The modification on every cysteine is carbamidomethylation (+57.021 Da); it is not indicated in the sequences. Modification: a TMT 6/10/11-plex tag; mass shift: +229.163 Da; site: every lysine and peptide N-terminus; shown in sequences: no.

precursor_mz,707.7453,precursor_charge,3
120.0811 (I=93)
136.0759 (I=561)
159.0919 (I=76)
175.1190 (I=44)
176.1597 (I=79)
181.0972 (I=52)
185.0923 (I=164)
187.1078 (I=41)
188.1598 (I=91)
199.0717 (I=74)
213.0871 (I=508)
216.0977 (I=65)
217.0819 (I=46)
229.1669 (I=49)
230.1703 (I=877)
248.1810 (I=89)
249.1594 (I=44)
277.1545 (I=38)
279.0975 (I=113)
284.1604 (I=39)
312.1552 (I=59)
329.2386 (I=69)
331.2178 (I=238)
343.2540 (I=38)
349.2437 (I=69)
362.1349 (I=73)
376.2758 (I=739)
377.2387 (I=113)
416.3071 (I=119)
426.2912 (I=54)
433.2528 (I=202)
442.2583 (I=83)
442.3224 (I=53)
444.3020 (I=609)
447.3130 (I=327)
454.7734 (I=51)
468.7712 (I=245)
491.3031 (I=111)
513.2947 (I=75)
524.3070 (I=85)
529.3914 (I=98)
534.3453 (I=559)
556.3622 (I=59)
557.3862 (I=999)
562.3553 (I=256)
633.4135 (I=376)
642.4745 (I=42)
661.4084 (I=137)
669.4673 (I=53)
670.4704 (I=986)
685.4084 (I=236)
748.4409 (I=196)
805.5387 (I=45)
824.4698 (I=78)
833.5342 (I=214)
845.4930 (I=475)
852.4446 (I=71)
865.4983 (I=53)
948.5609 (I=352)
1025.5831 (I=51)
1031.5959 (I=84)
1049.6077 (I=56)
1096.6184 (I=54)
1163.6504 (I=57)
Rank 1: TIILYDTNLPDVSAK
Posterior probability: 99%
Monoisotopic mass: 2120.2135 Da; Explained intensity: 76%; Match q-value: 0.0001; Taxon: Mus musculus
Ions assigned: [(376.2758, "y1"), (447.3130, "y2"), (534.3453, "y3"), (633.4135, "y4"), (748.4409, "y5"), (845.4930, "y6"), (331.2178, "b1"), (444.3020, "b2"), (557.3862, "b3"), (670.4704, "b4"), (833.5342, "b5"), (948.5609, "b6"), (1049.6077, "b7"), (1163.6504, "b8"), (426.2912, "b2-H2O"), (1031.5959, "b7-H2O"), (416.3071, "a2"), (529.3914, "a3"), (642.4745, "a4"), (805.5387, "a5"), (185.0923, "int PD-CO"), (187.1078, "int VS"), (199.0717, "int DT-H2O"), (213.0871, "int PD"), (216.0977, "int TN"), (217.0819, "int DT"), (249.1594, "int LY-CO"), (277.1545, "int LY"), (279.0975, "int YD"), (312.1552, "int PDV"), (136.0759, "immonium Y"), (230.1703, "intact tag")]

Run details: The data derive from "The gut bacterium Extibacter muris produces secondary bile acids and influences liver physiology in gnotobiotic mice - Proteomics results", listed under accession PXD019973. Taxonomy: Mus musculus. Sample details: material: liver. Digestion protease: trypsin. Spectra were acquired on Q Exactive HF.